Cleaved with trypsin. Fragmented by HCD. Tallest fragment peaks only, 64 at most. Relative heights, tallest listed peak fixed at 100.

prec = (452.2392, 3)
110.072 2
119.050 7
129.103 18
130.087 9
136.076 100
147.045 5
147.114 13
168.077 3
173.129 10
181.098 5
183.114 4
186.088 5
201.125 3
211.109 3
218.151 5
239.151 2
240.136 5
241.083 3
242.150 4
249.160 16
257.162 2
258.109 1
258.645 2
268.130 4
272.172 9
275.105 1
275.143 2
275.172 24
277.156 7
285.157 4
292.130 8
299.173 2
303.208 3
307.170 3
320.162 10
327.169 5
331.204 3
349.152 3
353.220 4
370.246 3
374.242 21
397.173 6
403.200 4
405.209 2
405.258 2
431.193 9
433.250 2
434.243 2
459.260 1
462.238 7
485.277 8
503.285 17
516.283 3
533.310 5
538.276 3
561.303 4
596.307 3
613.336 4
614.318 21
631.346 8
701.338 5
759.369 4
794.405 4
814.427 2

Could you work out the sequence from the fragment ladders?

A precursor at m/z 452.2392 with charge 3+ means a neutral mass of 1353.696 Da.

Starting from water plus a proton (19.018), the y series reads from the C-terminus:
y1 147.114: +128.096 = K
y2 218.151: +71.037 = A
y3 275.172: +57.021 = G
y4 374.242: +99.070 = V
y5 503.285: +129.043 = E
y6 631.346: +128.061 = Q
y7 794.405: +163.059 = Y
From the end of the y ladder to the whole peptide (MH+): 560.30 = unidentified residues

b series, read from the N-terminus, starting from a proton (1.007):
b2 277.156: +276.149 = a gap that may be L/I + Y (this step gives no order)
b3 405.209: +128.053 = Q
b4 462.238: +57.029 = G
b5 561.303: +99.065 = V

Reading, N- to C-terminus: {276.149}QGVYQEVGAK (unresolved stretches are given as masses).

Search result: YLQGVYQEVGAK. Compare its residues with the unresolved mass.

- YL: calculated 276.147, observed 276.149
The whole peptide comes to 1353.693 Da, against 1353.696 measured.

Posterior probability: 99%
Fragment annotation: 136.08 = immonium Y, 275.17 = y3, 374.24 = y4, 614.32 = y6-NH3, 129.10 = y1-H2O, 503.29 = y5, 249.16 = a2, 147.11 = y1, 320.16 = int. GVY, 130.09 = y1-NH3, 631.35 = y6, 485.28 = y5-H2O, 292.13 = int. YQ, 462.24 = b4, 277.16 = b2, 533.31 = a5, 218.15 = y2, 186.09 = int. QG, 561.30 = b5, 285.16 = int. QGV, 794.41 = y7, 242.15 = int. LQ, 613.34 = y6-H2O, 201.13 = y2-NH3, 307.17 = y6-H2O(2+), 405.21 = b3, 434.24 = a4, 299.17 = int. LQG, 257.16 = y3-H2O, 258.11 = int. QE